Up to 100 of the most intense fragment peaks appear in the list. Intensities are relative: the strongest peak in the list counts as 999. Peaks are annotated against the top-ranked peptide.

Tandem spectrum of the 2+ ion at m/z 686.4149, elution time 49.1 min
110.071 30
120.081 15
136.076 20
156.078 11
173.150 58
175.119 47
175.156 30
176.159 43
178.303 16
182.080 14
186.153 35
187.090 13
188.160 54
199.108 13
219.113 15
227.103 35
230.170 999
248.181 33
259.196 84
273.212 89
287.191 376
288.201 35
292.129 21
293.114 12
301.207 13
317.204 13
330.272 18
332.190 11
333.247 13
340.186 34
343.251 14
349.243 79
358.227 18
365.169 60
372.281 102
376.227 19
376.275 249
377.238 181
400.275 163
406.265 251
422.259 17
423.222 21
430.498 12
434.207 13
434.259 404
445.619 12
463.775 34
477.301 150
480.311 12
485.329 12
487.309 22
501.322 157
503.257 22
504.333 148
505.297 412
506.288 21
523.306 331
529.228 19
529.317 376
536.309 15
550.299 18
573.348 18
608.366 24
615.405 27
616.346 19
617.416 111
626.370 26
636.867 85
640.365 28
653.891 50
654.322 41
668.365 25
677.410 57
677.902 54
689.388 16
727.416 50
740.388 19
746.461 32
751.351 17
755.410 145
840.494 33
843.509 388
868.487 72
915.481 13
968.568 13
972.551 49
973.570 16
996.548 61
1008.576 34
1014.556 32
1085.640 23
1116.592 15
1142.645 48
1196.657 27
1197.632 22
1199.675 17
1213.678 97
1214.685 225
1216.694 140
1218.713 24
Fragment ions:
- y1, 376.275
- y2, 504.333
- y3, 617.416
- y4, 746.461
- y5, 843.509
- y5^2, 422.259
- y6, 972.551
- y7, 1085.640
- b1, 287.191
- b2, 400.275
- b3, 529.317
- b4, 626.370
- b5, 755.410
- b6, 868.487
- b7, 996.548
- y2-17, 487.309
- b4-18, 608.366
- a1, 259.196
- a2, 372.281
- a3, 501.322
- a5, 727.416
- parent-18^2, 677.410
- parent-17^2, 677.902
- int(LEP), 340.186
- tag ion, 230.170
Likeliest peptide: (+229.16)-GLEPEIQK(+229.16)
Conf.: 99%
Alternatives: none in contention
Modified residues: a TMT 6/10/11-plex tag on the N-terminus and a TMT 6/10/11-plex tag on K8
Monoisotopic mass: 1370.8175 Da
Error: -1.6 ppm
Bond coverage: 7 of 7
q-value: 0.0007

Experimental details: The study's record names Homo sapiens and Mus musculus. Conditions of this sample: method: TMT isobaric labelling, high pH reversed-phase fractionation, nanoLC-MS/MS DDA; fraction: fraction 10. The sample was digested using trypsin. Fragmentation used: HCD.